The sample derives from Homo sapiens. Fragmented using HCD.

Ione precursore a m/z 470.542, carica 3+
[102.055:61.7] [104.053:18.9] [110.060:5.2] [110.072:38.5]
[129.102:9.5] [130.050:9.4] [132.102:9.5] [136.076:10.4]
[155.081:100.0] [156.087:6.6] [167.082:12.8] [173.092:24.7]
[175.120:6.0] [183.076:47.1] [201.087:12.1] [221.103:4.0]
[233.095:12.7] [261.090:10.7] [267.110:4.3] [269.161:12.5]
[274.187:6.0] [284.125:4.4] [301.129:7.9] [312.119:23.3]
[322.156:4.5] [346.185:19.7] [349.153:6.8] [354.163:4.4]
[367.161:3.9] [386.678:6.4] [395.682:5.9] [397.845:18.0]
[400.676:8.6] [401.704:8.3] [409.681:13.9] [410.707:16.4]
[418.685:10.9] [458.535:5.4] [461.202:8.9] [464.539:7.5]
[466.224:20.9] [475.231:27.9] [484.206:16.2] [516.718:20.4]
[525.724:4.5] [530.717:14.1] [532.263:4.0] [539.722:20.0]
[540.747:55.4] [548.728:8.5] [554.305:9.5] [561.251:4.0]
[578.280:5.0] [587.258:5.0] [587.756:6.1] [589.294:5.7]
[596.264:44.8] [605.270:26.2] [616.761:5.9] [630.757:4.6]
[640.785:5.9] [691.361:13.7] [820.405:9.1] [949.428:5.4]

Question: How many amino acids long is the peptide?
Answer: 11 residues.

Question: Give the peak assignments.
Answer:
| m/z | ion |
|---|---|
| 102.06 | a(1) |
| 104.05 | Imm-M |
| 110.07 | Imm-H |
| 132.10 | y(1) |
| 173.09 | a(2) |
| 183.08 | b(2)-H2O |
| 201.09 | b(2) |
| 233.10 | internal EM-CO |
| 261.09 | internal EM |
| 267.11 | internal EH |
| 269.16 | y(2) |
| 312.12 | b(3)-H2O |
| 346.19 | y(5)^2 |
| 401.70 | y(6)-H2O^2 |
| 410.71 | y(6)^2 |
| 464.54 | precursor-H2O^3 |
| 466.22 | y(7)-H2O^2 |
| 475.23 | y(7)^2 |
| 540.75 | y(8)^2 |
| 554.31 | y(4) |
| 596.26 | y(9)-H2O^2 |
| 605.27 | y(9)^2 |
| 630.76 | b(10)-H2O^2 |
| 640.79 | y(10)^2 |
| 691.36 | y(5) |
| 820.41 | y(6) |

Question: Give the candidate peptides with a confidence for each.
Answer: EAEMEEHREHI
Probability: 0.99

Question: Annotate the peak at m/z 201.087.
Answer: The ion at m/z 201.087 is b(2), corresponding to the first 2 residues (EA), charge 1+.

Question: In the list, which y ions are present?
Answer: y1, y2, y4, y5, y6, y7, y8, y9 and y10.

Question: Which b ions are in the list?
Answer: b2.

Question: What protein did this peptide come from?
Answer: Eukaryotic translation initiation factor 4 gamma 1 (EIF4G1, Q04637), residues 1008 to 1018.